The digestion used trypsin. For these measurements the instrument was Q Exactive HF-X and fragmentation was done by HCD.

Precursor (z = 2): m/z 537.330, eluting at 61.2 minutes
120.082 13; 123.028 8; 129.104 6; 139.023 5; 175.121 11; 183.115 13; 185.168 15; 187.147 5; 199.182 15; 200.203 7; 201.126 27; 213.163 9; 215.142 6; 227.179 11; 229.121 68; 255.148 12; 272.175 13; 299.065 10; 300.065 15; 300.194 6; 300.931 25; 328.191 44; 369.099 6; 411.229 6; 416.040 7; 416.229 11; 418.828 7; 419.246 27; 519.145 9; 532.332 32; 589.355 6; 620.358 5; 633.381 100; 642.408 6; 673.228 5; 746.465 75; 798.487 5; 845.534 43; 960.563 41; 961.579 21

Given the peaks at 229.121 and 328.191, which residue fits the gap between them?
Gap of 99.070 observed, consistent with residue mass 99.068 for valine (V).

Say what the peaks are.
120.082: immonium F | 175.121: y1 | 185.168: internal VL-28 | 187.147: internal LT-28 | 201.126: a2 | 213.163: internal VL | 215.142: internal LT | 229.121: b2 | 255.148: y2-17 | 272.175: y2 | 300.194: a3 | 328.191: b3 | 419.246: y3 | 532.332: y4 | 633.381: y5 | 746.465: y6 | 845.534: y7 | 960.563: y8

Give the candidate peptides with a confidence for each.
IDVLTLFPR
Posterior probability: 99%
Close rivals: none close

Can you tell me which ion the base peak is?
The signal at m/z 633.381 corresponds to y5, namely the last 5 residues (TLFPR), charge 1+.

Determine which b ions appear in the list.
b2 and b3.